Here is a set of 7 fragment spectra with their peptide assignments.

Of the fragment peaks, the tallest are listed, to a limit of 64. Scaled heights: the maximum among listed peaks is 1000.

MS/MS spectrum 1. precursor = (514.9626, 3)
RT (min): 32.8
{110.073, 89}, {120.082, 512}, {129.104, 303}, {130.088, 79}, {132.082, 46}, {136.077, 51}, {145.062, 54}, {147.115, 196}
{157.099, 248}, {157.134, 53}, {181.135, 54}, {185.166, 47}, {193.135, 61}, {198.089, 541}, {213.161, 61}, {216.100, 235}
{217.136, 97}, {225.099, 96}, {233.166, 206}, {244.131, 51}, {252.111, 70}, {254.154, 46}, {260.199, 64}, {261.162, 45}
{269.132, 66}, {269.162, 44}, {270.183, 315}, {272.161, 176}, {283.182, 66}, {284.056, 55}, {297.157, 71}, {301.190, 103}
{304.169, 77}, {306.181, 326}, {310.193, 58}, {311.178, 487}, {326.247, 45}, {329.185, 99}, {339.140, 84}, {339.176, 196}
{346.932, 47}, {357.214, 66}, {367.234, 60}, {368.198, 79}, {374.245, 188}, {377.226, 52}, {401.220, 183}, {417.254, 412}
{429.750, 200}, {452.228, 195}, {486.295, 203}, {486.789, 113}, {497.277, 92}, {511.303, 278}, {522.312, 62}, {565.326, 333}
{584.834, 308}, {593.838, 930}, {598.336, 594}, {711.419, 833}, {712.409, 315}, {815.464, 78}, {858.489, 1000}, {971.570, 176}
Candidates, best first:
  TRVGSALFLSHNLK | 0.90
Modifications: none | Molecular formula: C69H115N21O19 | Precursor error: -1.2 ppm
Annotation: 147.12 (y_1 +K) | 260.20 (y_2 +L) | 374.25 (y_3 +N) | 511.30 (y_4 +H) | 598.34 (y_5 +S) | 711.42 (y_6 +L) | 858.49 (y_7 +F) | 429.75 (y_7²⁺) | 971.57 (y_8 +L) | 486.30 (y_8²⁺) | 565.33 (y_10²⁺ +SA) | 593.84 (y_11²⁺ +G) | 129.10 (y_1-H2O) | 130.09 (y_1-NH3) | 357.21 (y_3-NH3) | 584.83 (y_11-H2O²⁺) | 712.41 (y_13-H2O²⁺) | 145.06 (int(GS)) | 157.10 (int(VG)) | 198.09 (int(GSA-H2O)) | 216.10 (int(GSA)) | 225.10 (int(SH)) | 233.17 (int(LF-CO)) | 244.13 (int(VGS)) | 252.11 (int(HN)) | 254.15 (int(SAL-H2O)) | 261.16 (int(LF)) | 272.16 (int(SAL)) | 329.19 (int(GSAL)) | 452.23 (int(LSHN)) | 110.07 (H immonium) | 120.08 (F immonium)

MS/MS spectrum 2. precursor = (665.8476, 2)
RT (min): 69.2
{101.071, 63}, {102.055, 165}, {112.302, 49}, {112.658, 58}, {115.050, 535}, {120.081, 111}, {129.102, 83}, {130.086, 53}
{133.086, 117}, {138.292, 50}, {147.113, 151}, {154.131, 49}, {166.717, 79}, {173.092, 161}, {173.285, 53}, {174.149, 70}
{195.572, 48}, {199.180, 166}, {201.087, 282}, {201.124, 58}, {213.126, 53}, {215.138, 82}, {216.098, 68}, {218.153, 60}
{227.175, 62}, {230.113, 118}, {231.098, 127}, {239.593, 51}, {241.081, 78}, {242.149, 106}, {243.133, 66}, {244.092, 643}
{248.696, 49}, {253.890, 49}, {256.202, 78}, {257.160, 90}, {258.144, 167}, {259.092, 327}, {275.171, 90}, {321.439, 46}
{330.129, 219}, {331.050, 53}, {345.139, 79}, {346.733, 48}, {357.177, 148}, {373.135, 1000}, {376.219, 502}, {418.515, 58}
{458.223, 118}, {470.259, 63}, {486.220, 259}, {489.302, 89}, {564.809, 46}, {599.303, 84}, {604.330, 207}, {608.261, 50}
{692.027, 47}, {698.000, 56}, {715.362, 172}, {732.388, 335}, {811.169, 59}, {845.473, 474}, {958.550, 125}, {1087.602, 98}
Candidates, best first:
  (carb)-AEELIQDITQK | 0.99
Modifications: carbamylation on the N-terminus | Molecular formula: C56H95N15O22 | Precursor error: +2.3 ppm
Annotation: 147.11 (y_1 +K) | 275.17 (y_2 +Q) | 376.22 (y_3 +T) | 489.30 (y_4 +I) | 604.33 (y_5 +D) | 732.39 (y_6 +Q) | 845.47 (y_7 +I) | 958.55 (y_8 +L) | 1087.60 (y_9 +E) | 115.05 (b_1 +(carb)-A) | 244.09 (b_2 +E) | 373.14 (b_3 +E) | 486.22 (b_4 +L) | 599.30 (b_5 +I) | 129.10 (y_1-H2O) | 130.09 (y_1-NH3) | 257.16 (y_2-H2O) | 258.14 (y_2-NH3) | 715.36 (y_6-NH3) | 216.10 (a_2) | 345.14 (a_3) | 458.22 (a_4) | 199.18 (int(LI-CO)) | 215.14 (int(IT)) | 227.18 (int(LI)) | 230.11 (int(TQ)) | 231.10 (int(EE-CO)) | 241.08 (int(EE-H2O)) | 242.15 (int(IQ)) | 243.13 (int(EL)) | 259.09 (int(EE)) | 357.18 (int(IQD)) | 470.26 (int(LIQD)) | 101.07 (Q immonium) | 102.06 (E immonium)

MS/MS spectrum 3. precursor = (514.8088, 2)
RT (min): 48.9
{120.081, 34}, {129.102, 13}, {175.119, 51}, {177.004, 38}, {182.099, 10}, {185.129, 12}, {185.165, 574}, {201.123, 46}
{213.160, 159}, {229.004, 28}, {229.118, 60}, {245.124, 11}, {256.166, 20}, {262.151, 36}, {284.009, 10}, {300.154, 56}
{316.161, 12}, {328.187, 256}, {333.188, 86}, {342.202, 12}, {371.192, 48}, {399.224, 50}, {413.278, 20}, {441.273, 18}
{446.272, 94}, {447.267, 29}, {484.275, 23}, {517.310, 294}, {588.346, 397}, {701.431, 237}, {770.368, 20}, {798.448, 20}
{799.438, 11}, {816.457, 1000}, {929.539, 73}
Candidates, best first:
  VIDLAALASR | 0.99
Modifications: none | Molecular formula: C45H81N13O14 | Precursor error: +0.4 ppm
Annotation: 175.12 (y_1 +R) | 262.15 (y_2 +S) | 333.19 (y_3 +A) | 446.27 (y_4 +L) | 517.31 (y_5 +A) | 588.35 (y_6 +A) | 701.43 (y_7 +L) | 816.46 (y_8 +D) | 929.54 (y_9 +I) | 213.16 (b_2 +VI) | 328.19 (b_3 +D) | 441.27 (b_4 +L) | 245.12 (y_2-NH3) | 316.16 (y_3-NH3) | 798.45 (y_8-H2O) | 799.44 (y_8-NH3) | 185.17 (a_2) | 413.28 (a_4) | 185.13 (int(LA)) | 201.12 (int(ID-CO)) | 229.12 (int(ID)) | 256.17 (int(LAA)) | 300.15 (int(DLA)) | 342.20 (int(IDL)) | 371.19 (int(DLAA))

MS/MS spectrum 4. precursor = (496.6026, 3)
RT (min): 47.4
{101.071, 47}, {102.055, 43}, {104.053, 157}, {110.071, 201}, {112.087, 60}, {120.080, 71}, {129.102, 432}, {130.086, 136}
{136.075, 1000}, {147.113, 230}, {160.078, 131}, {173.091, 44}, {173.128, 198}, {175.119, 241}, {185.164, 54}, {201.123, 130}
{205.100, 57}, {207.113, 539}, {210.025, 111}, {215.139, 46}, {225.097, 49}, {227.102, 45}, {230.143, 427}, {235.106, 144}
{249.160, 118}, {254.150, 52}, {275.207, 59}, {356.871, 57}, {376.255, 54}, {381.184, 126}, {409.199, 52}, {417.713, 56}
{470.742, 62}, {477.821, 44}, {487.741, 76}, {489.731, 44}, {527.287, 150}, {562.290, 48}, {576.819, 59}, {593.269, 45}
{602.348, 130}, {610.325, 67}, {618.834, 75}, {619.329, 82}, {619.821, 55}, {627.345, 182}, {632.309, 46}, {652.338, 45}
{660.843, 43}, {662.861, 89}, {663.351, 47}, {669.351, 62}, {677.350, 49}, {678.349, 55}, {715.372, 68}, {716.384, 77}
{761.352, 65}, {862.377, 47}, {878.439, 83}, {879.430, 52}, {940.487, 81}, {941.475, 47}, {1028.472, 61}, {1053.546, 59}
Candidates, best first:
  YATVISHNPETKK | 0.99
Modifications: none | Molecular formula: C66H106N18O21 | Precursor error: +5.4 ppm
Annotation: 147.11 (y_1 +K) | 275.21 (y_2 +K) | 376.26 (y_3 +T) | 602.35 (y_5 +PE) | 716.38 (y_6 +N) | 940.49 (y_8 +SH) | 470.74 (y_8²⁺) | 527.29 (y_9²⁺ +I) | 576.82 (y_10²⁺ +V) | 627.35 (y_11²⁺ +T) | 662.86 (y_12²⁺ +A) | 235.11 (b_2 +YA) | 129.10 (y_1-H2O) | 130.09 (y_1-NH3) | 618.83 (y_11-NH3²⁺) | 207.11 (a_2) | 173.09 (int(AT)) | 173.13 (int(TV-CO)) | 201.12 (int(TV)) | 225.10 (int(SH)) | 227.10 (int(PE)) | 102.06 (E immonium) | 110.07 (H immonium) | 136.08 (Y immonium)

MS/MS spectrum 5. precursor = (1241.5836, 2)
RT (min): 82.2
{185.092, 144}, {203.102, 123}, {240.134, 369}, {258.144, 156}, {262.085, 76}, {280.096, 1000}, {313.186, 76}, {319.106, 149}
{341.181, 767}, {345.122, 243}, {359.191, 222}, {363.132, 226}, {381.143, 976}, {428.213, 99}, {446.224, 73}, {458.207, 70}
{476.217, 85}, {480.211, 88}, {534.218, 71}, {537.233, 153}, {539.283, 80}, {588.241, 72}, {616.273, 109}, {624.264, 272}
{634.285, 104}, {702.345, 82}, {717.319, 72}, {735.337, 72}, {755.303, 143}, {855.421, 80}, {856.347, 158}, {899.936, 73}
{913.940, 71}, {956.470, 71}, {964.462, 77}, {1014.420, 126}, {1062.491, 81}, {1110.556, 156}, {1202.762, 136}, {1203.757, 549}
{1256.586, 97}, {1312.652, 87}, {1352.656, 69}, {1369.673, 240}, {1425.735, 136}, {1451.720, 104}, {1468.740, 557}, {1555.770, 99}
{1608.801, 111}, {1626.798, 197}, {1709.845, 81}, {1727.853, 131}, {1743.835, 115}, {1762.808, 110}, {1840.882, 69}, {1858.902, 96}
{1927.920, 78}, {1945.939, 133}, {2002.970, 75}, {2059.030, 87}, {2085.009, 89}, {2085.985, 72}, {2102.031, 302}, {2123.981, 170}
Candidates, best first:
  (carb)-LTTPTYGDLNHLVSATMSGVTTC(cam) | 0.99
Modifications: carbamylation on the N-terminus and carbamidomethylation on C23 | Molecular formula: C104H168N28O38S2 | Precursor error: +0.4 ppm
Annotation: 280.10 (y_2 +TC(cam)) | 381.14 (y_3 +T) | 480.21 (y_4 +V) | 537.23 (y_5 +G) | 624.26 (y_6 +S) | 755.30 (y_7 +M) | 856.35 (y_8 +T) | 1014.42 (y_10 +SA) | 1762.81 (y_17) | 2123.98 (y_20 +PTY) | 1062.49 (y_20²⁺) | 258.14 (b_2 +(carb)-LT) | 359.19 (b_3 +T) | 1256.59 (b_11) | 1369.67 (b_12 +L) | 1468.74 (b_13 +V) | 1555.77 (b_14 +S) | 1626.80 (b_15 +A) | 1727.85 (b_16 +T) | 1858.90 (b_17 +M) | 1945.94 (b_18 +S) | 2102.03 (b_20 +GV) | 262.09 (y_2-H2O) | 363.13 (y_3-H2O) | 240.13 (b_2-H2O) | 341.18 (b_3-H2O) | 539.28 (b_5-H2O) | 702.35 (b_6-H2O) | 1352.66 (b_12-NH3) | 1451.72 (b_13-NH3) | 1608.80 (b_15-H2O) | 1709.85 (b_16-H2O) | 855.42 (b_16-H2O²⁺) | 1840.88 (b_17-H2O) | 1927.92 (b_18-H2O) | 964.46 (b_18-H2O²⁺) | 2085.01 (b_20-NH3) | 185.09 (int(TT-H2O)) | 203.10 (int(TT)) | 534.22 (int(PTYGD))

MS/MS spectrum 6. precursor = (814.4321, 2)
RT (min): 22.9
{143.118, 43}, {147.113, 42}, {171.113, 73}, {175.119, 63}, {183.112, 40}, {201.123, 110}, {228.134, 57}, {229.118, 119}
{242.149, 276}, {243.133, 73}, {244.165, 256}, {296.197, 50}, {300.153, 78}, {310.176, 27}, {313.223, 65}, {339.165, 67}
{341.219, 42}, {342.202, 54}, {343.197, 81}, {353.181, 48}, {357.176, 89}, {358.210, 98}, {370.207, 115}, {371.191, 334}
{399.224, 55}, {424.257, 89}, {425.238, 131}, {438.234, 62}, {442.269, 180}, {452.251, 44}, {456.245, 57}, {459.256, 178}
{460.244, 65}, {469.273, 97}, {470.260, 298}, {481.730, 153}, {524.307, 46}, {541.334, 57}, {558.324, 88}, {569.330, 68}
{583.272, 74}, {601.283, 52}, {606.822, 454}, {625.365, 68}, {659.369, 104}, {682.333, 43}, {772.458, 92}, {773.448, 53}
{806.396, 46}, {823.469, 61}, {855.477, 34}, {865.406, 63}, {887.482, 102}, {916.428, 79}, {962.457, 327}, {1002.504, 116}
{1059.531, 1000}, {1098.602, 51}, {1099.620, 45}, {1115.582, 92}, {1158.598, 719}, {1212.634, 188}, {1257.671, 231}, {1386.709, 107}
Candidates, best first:
  AGIQ(deam)VVGDDLTVTNPK | 0.99
Modifications: deamidation on Q4 | Molecular formula: C70H118N18O26 | Precursor error: +2.0 ppm
Annotation: 147.11 (y_1 +K) | 244.17 (y_2 +P) | 358.21 (y_3 +N) | 459.26 (y_4 +T) | 558.32 (y_5 +V) | 659.37 (y_6 +T) | 772.46 (y_7 +L) | 887.48 (y_8 +D) | 1002.50 (y_9 +D) | 1059.53 (y_10 +G) | 1158.60 (y_11 +V) | 1257.67 (y_12 +V) | 1386.71 (y_13 +Q(deam)) | 242.15 (b_3 +AGI) | 371.19 (b_4 +Q(deam)) | 470.26 (b_5 +V) | 569.33 (b_6 +V) | 353.18 (b_4-H2O) | 452.25 (b_5-H2O) | 343.20 (a_4) | 442.27 (a_5) | 541.33 (a_6) | 143.12 (int(GI-CO)) | 171.11 (int(GI)) | 183.11 (int(TV-H2O)) | 201.12 (int(TV)) | 229.12 (int(Q(deam)V)) | 243.13 (int(IQ(deam))) | 300.15 (int(GIQ(deam))) | 342.20 (int(IQ(deam)V)) | 399.22 (int(GIQ(deam)V))

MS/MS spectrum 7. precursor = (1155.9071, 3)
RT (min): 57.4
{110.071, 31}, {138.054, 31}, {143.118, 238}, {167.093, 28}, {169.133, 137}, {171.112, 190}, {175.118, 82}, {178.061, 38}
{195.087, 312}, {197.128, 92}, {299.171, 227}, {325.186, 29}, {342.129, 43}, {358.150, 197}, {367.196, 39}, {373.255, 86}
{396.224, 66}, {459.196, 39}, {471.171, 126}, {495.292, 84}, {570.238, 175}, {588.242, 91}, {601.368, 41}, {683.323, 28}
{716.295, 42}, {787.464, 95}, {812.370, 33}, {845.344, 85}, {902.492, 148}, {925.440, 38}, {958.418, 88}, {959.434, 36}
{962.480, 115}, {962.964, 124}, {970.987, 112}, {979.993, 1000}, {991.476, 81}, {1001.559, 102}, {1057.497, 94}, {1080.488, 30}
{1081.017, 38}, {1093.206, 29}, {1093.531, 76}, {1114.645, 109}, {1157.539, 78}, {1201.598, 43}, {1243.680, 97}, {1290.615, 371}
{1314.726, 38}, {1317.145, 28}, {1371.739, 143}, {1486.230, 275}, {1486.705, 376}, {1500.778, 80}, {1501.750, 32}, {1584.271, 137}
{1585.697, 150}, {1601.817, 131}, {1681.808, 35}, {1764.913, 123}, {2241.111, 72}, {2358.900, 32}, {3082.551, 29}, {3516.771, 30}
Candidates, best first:
  (carb)-FVFGQSGAGNNWAKGHYTEGAELVDSVLDVVR | 0.90
Modifications: carbamylation on the N-terminus | Molecular formula: C154H229N43O49 | Precursor error: +7.1 ppm
Annotation: 175.12 (y_1 +R) | 373.26 (y_3 +VV) | 601.37 (y_5 +LD) | 787.46 (y_7 +SV) | 902.49 (y_8 +D) | 1001.56 (y_9 +V) | 1114.65 (y_10 +L) | 1243.68 (y_11 +E) | 1314.73 (y_12 +A) | 1371.74 (y_13 +G) | 1500.78 (y_14 +E) | 1601.82 (y_15 +T) | 1764.91 (y_16 +Y) | 979.99 (y_18²⁺ +GH) | 1486.71 (y_28²⁺) | 970.99 (y_18-H2O²⁺) | 358.15 (int(GHY)) | 459.20 (int(GHYT)) | 110.07 (H immonium)

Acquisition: Species: Homo sapiens. Peptide fragmentation: HCD.